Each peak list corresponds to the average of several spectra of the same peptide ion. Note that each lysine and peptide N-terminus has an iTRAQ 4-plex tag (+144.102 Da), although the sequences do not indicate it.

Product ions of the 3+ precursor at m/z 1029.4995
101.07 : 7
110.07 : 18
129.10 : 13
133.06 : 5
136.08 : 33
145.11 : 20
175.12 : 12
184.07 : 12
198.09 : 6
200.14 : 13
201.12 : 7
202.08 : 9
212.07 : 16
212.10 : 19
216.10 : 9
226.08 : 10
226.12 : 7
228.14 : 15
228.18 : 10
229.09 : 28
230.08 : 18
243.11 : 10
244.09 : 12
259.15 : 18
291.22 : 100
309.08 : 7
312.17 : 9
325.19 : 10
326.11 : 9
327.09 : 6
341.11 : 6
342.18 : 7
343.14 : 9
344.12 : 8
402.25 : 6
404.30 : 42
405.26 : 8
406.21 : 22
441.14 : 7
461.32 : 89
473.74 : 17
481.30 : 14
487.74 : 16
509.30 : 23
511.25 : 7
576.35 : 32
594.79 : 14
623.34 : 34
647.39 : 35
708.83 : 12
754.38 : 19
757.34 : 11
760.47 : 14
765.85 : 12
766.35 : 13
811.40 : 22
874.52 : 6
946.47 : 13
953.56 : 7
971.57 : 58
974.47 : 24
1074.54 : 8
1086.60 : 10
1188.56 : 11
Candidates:
1. NIHNMGYVDNNNINQDDPNLADGLK (confident, 99%)
PTMs: only the fixed ones | Elemental formula: C124[13C]6H204N38[15N]2O45S | Bonds covered: 18 of 24
Fragment matches:
y1	291.22
y2	404.30
y3	461.32
y4	576.35
y5	647.39
y6	760.47
y7	874.52
y8	971.57
y9	1086.60
b1	259.15
b3	509.30
b4	623.34
b4^2	312.17
b5	754.38
b6	811.40
b6^2	406.21
b7	974.47
b7^2	487.74
b9	1188.56
b9^2	594.79
b11^2	708.83
b12^2	765.85
y8-18	953.56
b12-17^2	757.34
a3	481.30
a7	946.47
int. NI-28	200.14
int. DN-28	202.08
int. PN	212.10
int. QD-28	216.10
int. NI	228.14
int. NN	229.09
int. DN	230.08
int. NQ	243.11
int. QD	244.09
int. PNL	325.19
int. NNI	342.18
int. NNN	343.14
int. DNN	344.12
int. PNLAD	511.25
Q immonium	101.07
H immonium	110.07
Y immonium	136.08
cleaved tag	145.11
b12^2 M+1	766.35

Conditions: Source organism: Plasmodium falciparum. The fragments were produced by HCD.